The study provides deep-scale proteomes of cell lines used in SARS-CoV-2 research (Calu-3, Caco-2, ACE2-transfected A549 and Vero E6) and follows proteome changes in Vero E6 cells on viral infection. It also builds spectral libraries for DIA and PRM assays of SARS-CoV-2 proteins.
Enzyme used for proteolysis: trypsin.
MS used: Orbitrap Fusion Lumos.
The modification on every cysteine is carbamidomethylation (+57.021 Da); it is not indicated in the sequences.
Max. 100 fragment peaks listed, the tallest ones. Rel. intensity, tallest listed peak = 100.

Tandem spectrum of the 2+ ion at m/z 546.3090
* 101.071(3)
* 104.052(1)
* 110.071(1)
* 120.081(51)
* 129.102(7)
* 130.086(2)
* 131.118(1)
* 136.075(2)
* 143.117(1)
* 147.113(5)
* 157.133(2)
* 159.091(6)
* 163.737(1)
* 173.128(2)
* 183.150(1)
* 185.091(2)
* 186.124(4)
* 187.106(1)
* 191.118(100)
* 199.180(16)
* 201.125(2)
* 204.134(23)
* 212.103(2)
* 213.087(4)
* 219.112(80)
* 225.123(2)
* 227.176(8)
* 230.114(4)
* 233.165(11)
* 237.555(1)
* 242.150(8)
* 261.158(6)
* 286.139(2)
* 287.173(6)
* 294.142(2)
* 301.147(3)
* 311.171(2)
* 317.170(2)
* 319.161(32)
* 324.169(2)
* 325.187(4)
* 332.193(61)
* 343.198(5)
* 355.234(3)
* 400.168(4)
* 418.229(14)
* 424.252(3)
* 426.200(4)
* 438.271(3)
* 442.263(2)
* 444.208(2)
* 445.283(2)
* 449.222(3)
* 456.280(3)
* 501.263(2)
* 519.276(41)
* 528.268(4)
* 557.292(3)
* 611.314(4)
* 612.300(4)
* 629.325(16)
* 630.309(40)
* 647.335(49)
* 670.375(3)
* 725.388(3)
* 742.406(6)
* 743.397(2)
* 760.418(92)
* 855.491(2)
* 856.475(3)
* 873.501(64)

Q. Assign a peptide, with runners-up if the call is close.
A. AFLLQTVDGK, probability 99%

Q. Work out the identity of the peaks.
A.
101.071	immonium Q
120.081	immonium F
129.102	y_1-H2O
130.086	y_1-NH3
147.113	y_1
173.128	int(TV-CO)
186.124	y_2-H2O
187.106	y_2-NH3
191.118	a_2
199.180	int(LL-CO)
201.125	int(TV)
204.134	y_2
212.103	int(QT-H2O)
219.112	b_2
227.176	int(LL)
230.114	int(QT)
233.165	int(FL-CO)
242.150	int(LQ)
261.158	int(FL)
301.147	y_3-H2O
319.161	y_3
324.169	y_6++
325.187	int(LQT-H2O)
332.193	b_3
343.198	int(LQT)
355.234	int(LLQ)
418.229	y_4
442.263	int(LQTV)
444.208	int(QTVD)
445.283	b_4
456.280	int(LLQT)
501.263	y_5-H2O
519.276	y_5
629.325	y_6-H2O
630.309	y_6-NH3
647.335	y_6
742.406	y_7-H2O
743.397	y_7-NH3
760.418	y_7
855.491	y_8-H2O
856.475	y_8-NH3
873.501	y_8

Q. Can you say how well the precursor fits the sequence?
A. Error +1.1 ppm vs. calculated m/z 546.3084.

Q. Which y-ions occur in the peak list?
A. y1, y2, y3, y4, y5, y6, y7 and y8.

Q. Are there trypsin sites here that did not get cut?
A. Missed sites: 0.